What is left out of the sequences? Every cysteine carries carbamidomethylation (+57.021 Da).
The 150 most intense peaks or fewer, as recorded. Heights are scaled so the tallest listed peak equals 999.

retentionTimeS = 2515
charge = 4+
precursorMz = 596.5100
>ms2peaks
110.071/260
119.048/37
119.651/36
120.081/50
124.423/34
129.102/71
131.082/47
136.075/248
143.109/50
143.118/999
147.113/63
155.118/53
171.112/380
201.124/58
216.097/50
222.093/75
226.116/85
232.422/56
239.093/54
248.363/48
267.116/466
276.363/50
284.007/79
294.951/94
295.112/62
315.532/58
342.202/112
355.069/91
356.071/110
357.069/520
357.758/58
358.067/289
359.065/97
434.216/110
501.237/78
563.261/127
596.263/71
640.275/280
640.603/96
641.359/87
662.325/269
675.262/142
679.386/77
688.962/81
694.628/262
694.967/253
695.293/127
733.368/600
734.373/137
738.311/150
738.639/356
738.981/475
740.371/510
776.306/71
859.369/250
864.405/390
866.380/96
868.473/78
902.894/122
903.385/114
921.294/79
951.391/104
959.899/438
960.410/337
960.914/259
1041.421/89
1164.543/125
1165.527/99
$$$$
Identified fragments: 434.216 = y3 +MQR; 563.261 = y4 +E; 662.325 = y5 +V; 733.368 = y6 +A; 864.405 = y7 +M; 501.237 = y8++ +H; 1164.543 = y9 +Y; 859.369 = y14++; 902.894 = y15++ +S; 959.899 = y16++ +N; 640.275 = y16+++; 1041.421 = y17++ +Y; 694.628 = y17+++; 738.311 = y18+++ +M; 171.112 = b2 +AV; 951.391 = y16-NH3++; 143.118 = a2; 267.116 = MY-CO internal; 295.112 = MY internal; 110.071 = Imm-H; 136.075 = Imm-Y; 694.967 = y17+++ isotope; 734.373 = y6 isotope; 738.639 = y18+++ isotope
Interpretation: AVMYNSSDHDVYHMAVEMQR [0.99]
Modified residues: none; Formula: C100H151N29O33S3; Calculated mass: 2382.0191 Da; Explained intensity: 56%; Bond coverage: 12 of 19; Stretches of unproven order: A1-V2, S7-V11, M18-R20

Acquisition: Origin (species): Homo sapiens. Acquired with HCD fragmentation.